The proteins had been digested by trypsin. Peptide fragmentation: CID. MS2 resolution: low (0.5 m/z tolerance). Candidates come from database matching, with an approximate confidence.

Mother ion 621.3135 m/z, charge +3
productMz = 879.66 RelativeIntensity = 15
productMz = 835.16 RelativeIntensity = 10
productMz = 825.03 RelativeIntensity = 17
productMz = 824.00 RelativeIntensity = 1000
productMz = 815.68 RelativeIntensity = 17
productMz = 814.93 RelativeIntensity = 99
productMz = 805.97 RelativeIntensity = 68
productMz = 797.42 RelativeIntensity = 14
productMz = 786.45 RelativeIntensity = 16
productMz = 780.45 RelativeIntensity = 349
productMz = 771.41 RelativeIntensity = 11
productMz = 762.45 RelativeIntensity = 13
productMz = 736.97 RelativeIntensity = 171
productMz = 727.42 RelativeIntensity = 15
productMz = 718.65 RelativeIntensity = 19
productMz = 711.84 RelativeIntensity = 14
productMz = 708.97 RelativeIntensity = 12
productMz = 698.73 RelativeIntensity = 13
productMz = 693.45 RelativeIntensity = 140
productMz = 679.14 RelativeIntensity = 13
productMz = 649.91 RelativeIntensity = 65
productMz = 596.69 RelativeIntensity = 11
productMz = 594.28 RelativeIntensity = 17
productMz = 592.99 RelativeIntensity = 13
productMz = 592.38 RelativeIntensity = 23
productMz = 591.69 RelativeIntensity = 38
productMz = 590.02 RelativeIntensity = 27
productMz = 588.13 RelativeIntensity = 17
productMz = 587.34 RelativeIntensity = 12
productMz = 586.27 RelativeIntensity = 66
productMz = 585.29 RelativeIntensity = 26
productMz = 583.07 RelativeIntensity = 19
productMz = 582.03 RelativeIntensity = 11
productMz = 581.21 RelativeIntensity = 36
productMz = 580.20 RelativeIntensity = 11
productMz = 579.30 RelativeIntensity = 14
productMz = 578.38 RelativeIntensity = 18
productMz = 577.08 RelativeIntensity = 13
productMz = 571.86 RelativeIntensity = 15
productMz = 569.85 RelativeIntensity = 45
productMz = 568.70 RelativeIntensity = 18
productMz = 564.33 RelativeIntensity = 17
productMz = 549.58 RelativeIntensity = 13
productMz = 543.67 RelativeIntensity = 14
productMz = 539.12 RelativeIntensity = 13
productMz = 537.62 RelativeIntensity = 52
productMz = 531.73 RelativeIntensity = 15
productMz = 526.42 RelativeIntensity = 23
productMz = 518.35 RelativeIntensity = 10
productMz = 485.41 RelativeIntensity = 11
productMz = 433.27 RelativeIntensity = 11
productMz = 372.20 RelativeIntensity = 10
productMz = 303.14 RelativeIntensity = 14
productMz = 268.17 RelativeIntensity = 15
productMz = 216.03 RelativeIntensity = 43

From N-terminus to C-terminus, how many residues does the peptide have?
It has 17 residues.

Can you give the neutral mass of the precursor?
1860.919 Da; that is (m/z − 1.00728) times 3.

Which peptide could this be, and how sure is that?
SQSSSSC[Carbamidomethyl]SNPISVPLRR [firm, 99%]

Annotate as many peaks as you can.
824.00	y15^2
780.45	y14^2
736.97	y13^2
693.45	y12^2
814.93	y15-H2O^2
649.91	y11^2
569.85	y10^2
216.03	b2
526.42	y9^2
592.38	y16^3

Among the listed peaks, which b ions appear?
b2.